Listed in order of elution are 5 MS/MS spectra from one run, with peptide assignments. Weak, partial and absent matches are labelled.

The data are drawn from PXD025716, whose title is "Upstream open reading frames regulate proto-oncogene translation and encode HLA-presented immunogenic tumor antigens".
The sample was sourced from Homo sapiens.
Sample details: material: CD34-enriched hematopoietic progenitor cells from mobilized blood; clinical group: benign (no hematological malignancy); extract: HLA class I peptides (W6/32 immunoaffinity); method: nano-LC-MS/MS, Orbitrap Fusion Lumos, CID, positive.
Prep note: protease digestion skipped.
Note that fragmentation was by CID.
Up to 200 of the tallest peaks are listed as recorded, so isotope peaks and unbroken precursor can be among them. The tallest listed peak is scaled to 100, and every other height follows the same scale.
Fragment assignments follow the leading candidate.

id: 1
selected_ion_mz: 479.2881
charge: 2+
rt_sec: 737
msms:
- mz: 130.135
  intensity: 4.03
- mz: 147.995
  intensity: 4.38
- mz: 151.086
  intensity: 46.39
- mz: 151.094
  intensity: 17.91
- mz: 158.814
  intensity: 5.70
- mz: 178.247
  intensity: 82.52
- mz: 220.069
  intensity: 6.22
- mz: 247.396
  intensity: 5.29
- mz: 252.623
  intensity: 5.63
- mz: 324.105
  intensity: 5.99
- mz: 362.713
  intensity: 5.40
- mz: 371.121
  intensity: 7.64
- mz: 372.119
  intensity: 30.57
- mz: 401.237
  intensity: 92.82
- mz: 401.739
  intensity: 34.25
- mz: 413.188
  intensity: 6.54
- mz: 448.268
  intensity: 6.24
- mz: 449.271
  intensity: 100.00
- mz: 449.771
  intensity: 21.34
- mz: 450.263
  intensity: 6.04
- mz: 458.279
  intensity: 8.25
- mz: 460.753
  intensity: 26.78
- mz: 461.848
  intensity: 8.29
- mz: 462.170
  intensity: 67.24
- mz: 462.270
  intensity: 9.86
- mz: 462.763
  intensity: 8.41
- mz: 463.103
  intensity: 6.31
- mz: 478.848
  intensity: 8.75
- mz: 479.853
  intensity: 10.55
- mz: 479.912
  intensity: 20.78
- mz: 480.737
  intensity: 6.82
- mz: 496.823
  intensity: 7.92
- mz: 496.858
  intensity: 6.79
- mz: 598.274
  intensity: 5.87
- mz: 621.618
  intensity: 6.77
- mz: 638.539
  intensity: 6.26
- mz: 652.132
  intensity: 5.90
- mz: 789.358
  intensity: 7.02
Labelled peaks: -
Leading candidate: unidentified

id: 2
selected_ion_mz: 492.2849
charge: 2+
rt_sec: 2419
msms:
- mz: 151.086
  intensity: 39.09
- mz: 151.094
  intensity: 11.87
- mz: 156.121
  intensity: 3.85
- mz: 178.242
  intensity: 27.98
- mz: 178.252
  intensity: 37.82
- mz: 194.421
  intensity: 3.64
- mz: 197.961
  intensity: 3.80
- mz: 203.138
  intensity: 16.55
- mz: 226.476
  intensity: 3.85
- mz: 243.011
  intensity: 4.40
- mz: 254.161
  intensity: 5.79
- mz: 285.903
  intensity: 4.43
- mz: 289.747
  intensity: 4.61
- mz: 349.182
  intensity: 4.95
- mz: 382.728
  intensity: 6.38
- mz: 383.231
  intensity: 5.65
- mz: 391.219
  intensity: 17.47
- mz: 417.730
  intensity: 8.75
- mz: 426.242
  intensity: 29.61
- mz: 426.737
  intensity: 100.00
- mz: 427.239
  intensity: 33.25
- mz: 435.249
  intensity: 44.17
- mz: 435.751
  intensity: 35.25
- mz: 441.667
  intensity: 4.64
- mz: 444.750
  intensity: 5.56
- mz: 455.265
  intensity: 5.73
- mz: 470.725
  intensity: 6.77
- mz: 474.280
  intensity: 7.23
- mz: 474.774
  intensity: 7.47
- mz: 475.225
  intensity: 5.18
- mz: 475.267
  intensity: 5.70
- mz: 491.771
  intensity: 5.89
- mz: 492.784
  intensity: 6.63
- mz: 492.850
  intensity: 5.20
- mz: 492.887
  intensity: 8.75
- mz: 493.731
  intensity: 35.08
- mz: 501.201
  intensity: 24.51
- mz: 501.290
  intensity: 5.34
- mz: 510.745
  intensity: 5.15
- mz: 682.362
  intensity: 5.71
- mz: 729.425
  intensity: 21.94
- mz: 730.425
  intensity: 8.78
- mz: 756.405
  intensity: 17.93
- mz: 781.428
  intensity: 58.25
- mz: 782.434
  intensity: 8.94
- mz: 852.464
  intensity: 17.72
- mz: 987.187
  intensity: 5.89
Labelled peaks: {"203.138": "y2", "254.161": "b2", "391.219": "b8++", "417.730": "b9-H2O++", "426.737": "b9++", "427.239": "b9++ 13C", "682.362": "b7", "781.428": "b8", "782.434": "b8 13C", "852.464": "b9"}
Leading candidate: RPNGVSAVAL [leaning, 80%]

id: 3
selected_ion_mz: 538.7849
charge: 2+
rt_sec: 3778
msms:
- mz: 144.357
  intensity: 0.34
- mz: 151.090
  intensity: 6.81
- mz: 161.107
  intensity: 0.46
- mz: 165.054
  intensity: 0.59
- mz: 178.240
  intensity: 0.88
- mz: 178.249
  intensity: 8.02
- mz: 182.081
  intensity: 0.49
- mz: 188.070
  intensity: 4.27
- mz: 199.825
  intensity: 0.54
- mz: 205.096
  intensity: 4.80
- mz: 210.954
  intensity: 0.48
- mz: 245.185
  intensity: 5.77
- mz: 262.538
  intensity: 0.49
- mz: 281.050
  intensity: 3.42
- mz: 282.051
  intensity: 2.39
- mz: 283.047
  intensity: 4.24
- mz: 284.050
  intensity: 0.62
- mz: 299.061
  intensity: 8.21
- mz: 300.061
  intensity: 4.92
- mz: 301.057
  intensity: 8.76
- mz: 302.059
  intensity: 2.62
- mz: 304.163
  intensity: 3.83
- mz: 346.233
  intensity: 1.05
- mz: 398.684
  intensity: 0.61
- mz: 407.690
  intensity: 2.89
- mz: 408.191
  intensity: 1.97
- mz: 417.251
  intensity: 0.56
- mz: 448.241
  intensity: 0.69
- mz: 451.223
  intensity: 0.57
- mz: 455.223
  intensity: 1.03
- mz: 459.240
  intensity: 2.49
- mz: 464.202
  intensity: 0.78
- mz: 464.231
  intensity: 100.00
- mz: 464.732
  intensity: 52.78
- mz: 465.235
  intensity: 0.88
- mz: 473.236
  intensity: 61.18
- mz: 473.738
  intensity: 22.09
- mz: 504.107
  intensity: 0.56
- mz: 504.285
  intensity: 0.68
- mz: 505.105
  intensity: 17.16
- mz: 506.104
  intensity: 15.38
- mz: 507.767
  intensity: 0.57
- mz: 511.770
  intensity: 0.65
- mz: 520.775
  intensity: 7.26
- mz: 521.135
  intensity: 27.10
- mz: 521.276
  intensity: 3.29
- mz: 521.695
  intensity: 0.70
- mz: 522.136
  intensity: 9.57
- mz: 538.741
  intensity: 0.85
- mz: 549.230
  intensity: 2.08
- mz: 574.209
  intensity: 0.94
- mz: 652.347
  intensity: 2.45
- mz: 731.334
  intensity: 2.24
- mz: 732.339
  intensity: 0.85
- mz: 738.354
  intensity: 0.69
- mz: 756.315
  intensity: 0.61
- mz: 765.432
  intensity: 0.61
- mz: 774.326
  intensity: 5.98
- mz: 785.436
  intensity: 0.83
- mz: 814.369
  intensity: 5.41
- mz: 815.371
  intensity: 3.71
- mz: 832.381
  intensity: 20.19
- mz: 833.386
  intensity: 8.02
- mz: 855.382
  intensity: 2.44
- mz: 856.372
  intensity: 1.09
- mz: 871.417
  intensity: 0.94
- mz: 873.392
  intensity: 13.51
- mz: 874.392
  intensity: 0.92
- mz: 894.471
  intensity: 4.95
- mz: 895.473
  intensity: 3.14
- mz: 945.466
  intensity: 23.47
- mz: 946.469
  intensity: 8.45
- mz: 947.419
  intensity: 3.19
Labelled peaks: {"205.096": "b2", "245.185": "y2", "346.233": "y3", "731.334": "b7", "732.339": "b7 13C", "814.369": "b8-H2O", "815.371": "b8-H2O 13C", "832.381": "b8", "833.386": "b8 13C", "945.466": "b9", "946.469": "b9 13C"}
Leading candidate: FGPQVSDTLL [fairly confident, 90%]

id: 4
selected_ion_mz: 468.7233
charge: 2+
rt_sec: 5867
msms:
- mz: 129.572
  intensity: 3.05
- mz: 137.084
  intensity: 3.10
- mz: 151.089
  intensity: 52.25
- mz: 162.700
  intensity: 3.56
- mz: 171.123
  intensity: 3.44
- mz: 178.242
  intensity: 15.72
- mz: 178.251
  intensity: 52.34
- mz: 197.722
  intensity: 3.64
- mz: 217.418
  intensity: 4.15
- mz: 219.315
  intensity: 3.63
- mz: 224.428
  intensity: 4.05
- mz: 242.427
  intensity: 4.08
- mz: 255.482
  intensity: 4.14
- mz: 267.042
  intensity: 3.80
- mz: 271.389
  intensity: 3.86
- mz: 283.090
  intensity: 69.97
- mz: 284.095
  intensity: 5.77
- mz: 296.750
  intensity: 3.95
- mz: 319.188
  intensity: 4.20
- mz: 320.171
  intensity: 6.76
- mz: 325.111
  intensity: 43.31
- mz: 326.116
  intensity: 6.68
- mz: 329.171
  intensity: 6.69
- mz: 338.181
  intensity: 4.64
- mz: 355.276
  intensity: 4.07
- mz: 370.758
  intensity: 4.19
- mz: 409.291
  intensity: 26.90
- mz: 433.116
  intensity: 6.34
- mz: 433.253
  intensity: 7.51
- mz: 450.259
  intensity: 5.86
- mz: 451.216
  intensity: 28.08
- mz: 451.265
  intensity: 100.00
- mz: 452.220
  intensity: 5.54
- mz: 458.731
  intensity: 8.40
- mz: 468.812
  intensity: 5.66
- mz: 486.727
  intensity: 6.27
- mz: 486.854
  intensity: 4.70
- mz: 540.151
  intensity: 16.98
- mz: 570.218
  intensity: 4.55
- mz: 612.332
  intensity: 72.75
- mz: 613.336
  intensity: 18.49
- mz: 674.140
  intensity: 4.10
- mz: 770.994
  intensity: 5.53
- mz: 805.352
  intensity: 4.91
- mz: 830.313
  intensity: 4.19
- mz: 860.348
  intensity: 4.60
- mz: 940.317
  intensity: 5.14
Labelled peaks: -
Leading candidate: none found

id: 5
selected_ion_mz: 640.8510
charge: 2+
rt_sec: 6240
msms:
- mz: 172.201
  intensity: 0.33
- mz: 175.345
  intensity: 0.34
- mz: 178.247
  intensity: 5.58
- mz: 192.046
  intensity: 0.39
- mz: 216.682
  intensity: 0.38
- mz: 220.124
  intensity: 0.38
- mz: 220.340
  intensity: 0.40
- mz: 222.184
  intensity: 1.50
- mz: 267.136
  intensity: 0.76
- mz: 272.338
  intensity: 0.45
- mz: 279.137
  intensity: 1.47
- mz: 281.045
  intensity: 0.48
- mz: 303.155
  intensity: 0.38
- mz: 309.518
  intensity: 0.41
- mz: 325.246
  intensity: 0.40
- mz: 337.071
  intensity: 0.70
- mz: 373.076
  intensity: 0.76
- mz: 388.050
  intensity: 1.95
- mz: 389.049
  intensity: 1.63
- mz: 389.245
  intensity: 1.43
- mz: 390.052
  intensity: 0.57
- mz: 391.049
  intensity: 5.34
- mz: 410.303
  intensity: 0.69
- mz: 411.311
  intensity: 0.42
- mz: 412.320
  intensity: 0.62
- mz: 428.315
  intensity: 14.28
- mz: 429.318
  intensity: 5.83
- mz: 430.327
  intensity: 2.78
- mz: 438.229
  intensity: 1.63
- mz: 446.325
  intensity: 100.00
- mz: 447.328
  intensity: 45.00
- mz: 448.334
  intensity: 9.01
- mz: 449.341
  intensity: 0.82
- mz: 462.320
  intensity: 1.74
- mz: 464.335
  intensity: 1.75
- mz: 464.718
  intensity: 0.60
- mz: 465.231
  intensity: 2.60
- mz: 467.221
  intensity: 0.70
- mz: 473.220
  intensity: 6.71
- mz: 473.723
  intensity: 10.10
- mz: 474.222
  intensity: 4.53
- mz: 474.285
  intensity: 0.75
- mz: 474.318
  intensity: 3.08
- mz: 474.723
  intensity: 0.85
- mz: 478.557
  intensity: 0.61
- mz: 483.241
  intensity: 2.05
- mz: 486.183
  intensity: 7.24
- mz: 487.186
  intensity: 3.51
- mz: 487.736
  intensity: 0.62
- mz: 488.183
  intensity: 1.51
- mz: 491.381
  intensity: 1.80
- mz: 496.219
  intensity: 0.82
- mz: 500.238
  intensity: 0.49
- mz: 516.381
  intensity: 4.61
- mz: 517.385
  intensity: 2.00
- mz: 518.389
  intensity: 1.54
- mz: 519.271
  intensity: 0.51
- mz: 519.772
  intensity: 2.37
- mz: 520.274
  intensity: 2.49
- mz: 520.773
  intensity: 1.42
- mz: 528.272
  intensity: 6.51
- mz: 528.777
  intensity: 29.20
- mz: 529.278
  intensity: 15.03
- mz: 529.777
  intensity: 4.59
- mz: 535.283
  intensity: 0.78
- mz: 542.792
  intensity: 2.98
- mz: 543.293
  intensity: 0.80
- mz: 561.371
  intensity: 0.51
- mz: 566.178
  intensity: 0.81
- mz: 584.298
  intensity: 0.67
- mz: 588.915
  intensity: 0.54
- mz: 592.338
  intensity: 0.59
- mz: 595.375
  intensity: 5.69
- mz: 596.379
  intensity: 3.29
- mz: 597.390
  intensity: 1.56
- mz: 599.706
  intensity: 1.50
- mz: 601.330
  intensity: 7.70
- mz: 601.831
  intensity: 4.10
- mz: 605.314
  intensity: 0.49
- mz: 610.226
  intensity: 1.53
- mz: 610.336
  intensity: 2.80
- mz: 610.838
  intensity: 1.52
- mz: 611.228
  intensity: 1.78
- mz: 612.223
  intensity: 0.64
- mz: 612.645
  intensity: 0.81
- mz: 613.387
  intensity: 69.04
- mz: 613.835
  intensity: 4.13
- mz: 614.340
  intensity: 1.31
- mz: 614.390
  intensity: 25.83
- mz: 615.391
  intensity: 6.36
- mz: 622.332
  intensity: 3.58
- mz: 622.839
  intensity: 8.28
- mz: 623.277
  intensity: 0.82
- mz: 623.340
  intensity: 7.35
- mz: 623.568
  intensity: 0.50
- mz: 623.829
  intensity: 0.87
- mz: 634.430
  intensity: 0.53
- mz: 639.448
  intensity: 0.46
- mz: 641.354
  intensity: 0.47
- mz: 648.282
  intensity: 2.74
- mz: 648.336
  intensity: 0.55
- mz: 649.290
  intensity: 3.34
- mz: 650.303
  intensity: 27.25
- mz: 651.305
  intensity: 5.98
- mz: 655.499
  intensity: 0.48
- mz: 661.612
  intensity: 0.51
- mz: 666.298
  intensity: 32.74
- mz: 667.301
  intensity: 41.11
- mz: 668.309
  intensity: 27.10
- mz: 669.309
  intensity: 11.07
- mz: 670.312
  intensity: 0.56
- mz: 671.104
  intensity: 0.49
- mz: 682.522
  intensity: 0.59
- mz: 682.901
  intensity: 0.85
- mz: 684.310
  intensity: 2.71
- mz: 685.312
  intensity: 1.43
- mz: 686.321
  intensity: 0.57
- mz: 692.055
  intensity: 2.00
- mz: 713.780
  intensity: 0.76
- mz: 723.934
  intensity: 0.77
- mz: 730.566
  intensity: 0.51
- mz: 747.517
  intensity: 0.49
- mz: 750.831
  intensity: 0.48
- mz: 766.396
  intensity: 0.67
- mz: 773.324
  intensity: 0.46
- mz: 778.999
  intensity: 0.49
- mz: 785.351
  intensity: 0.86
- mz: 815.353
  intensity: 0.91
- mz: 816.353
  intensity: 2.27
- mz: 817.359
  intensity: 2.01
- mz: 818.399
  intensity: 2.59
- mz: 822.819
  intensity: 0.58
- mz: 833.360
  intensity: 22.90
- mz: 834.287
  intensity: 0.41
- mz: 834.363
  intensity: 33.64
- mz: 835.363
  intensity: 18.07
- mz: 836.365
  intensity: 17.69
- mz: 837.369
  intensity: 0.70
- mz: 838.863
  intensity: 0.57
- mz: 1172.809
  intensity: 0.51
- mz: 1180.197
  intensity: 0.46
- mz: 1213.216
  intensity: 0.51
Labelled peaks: -
Leading candidate: unidentified